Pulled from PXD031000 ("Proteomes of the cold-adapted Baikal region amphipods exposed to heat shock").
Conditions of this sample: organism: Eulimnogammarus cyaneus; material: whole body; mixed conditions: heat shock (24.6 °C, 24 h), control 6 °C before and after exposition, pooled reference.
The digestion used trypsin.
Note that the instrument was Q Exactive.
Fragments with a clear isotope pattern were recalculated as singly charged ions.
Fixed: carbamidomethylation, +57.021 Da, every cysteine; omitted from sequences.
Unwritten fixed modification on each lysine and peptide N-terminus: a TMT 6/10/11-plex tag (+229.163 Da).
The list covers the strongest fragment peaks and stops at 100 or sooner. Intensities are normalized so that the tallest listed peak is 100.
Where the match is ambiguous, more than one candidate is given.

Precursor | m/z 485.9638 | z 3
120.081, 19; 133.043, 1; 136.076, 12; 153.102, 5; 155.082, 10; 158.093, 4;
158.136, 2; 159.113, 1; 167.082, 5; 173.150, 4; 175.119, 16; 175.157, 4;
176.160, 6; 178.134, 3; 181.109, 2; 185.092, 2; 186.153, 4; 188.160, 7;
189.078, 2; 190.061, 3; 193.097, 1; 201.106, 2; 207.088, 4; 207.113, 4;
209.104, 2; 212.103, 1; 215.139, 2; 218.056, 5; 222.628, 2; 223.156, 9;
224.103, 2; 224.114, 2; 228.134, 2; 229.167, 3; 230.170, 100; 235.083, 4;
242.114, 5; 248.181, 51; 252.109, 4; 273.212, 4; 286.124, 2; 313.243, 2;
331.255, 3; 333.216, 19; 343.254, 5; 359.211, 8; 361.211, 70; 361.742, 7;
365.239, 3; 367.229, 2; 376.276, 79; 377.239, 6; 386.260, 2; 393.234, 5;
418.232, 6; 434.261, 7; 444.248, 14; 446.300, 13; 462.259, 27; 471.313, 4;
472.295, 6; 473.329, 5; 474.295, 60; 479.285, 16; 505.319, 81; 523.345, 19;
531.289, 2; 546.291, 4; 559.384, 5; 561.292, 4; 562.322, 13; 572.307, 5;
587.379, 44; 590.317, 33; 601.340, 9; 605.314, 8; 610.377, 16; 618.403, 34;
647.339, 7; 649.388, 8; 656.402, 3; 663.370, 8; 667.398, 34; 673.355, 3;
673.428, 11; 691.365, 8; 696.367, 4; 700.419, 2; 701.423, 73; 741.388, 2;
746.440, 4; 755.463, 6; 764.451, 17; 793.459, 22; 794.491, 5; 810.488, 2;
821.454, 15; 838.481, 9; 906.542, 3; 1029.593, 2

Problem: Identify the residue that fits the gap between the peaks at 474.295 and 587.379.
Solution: Gap of 113.084 observed, consistent with residue mass 113.084 for leucine or isoleucine (L/I).

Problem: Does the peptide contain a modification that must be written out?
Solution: Negative.

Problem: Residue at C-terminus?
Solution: Lysine (K)

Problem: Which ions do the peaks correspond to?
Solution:
* 376.276 = y1
* 505.319 = y2
* 618.403 = y3
* 755.463 = y4
* 361.211 = b1
* 474.295 = b2
* 587.379 = b3
* 701.423 = b4
* 838.481 = b5
* 821.454 = b5-17
* 333.216 = a1
* 446.300 = a2
* 559.384 = a3
* 673.428 = a4
* 810.488 = a5
* 224.114 = NH-28 internal
* 228.134 = IN internal
* 252.109 = NH internal
* 230.170 = tag ion

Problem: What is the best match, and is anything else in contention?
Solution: MIINHIEK [confident, 99%]

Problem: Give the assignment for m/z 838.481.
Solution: m/z 838.481, ion b5, the first 5 residues (MIINH), charge 1+.

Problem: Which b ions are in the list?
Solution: b1, b2, b3, b4 and b5.

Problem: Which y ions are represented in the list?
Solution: y1, y2, y3 and y4.